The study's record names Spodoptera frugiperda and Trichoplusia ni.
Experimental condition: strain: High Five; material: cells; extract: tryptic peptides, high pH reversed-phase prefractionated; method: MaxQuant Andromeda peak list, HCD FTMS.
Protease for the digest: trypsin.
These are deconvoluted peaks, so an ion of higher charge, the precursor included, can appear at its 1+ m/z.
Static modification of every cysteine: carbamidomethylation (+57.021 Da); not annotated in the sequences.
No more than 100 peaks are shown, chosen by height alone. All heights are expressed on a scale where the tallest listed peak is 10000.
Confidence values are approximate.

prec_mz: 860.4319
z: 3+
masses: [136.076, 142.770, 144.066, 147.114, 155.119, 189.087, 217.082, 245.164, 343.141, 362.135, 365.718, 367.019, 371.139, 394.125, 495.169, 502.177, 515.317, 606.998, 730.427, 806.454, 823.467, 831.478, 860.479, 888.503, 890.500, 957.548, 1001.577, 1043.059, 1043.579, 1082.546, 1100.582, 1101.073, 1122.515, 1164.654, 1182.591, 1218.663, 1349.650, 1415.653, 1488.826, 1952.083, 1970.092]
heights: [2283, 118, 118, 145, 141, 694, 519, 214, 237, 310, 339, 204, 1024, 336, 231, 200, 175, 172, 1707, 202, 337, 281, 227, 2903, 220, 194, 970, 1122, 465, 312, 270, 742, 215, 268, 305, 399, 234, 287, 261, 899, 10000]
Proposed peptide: DTYDDPIDRPVQYIGTPMLTLR, 90%
Elemental formula: C114H179N29O37S
Monoisotopic mass: 2578.2737 Da
Error: +0.1 ppm
Backbone bonds with an ion: 10 of 21
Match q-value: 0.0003
Protein: 28S ribosomal protein S30, mitochondrial (LOC113503435, A0A7E5WKH0)
Neutral mass: 2578.274 Da
Order not fixed by the main ion series: D1-T2, P6-R9, P10-Q12, P17-R22
Explained peaks: 730.427 (y6+) | 365.718 (y6++) | 831.478 (y7+) | 888.503 (y8+) | 1001.577 (y9+) | 1164.654 (y10+) | 1488.826 (y13+) | 1970.092 (y17+) | 1043.059 (y18++) | 1100.582 (y19++) | 217.082 (b2+) | 495.169 (b4+) | 1415.653 (b12+) | 1952.083 (y17-H2O+) | 362.135 (b3-H2O+) | 189.087 (a2+) | 394.125 (internal YDD) | 136.076 (immonium Y)